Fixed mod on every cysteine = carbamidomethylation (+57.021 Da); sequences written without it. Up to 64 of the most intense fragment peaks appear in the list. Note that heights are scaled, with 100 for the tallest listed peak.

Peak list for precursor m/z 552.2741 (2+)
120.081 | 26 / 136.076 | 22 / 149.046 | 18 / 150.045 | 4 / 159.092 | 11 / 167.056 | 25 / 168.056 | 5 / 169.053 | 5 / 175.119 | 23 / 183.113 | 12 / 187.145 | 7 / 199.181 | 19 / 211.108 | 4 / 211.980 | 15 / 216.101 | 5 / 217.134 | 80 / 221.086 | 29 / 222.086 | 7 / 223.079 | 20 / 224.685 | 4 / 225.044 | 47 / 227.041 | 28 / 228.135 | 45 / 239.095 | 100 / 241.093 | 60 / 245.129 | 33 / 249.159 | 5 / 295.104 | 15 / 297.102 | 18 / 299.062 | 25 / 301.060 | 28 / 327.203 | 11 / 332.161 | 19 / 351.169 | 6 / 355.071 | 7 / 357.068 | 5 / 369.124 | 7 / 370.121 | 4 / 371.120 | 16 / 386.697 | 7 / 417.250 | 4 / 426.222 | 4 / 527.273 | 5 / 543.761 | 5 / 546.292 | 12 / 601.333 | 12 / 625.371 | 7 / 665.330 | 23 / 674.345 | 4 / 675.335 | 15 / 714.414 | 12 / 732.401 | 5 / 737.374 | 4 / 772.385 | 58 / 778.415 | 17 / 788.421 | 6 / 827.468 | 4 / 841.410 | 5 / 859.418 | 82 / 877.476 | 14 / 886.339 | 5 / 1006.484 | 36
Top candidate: PFSPEELER
Match probability: 0.99
Not ruled out: none close
Modifications: none
Formula: C49H74N12O17
Calculated monoisotopic mass: 1102.5295 Da
Error: +3.8 ppm
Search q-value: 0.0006
Organism: Brucella abortus
Order not fixed by the main ion series: L7-E8
Labelled peaks: 859.418 -> y7+, 217.134 -> a2+, 772.385 -> y6+, 1006.484 -> y8+, 245.129 -> b2+, 120.081 -> imm. F, 175.119 -> y1+, 332.161 -> b3+, 675.335 -> y5+, 546.292 -> y4+, 386.697 -> y6++, 543.761 -> prec-NH3++, 841.410 -> y7-H2O+, 417.250 -> y3+

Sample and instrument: Organism: Brucella abortus. Recorded for this sample: strain: 104-M; material: cells. Protein cleavage by trypsin. The peptides were measured on Q Exactive.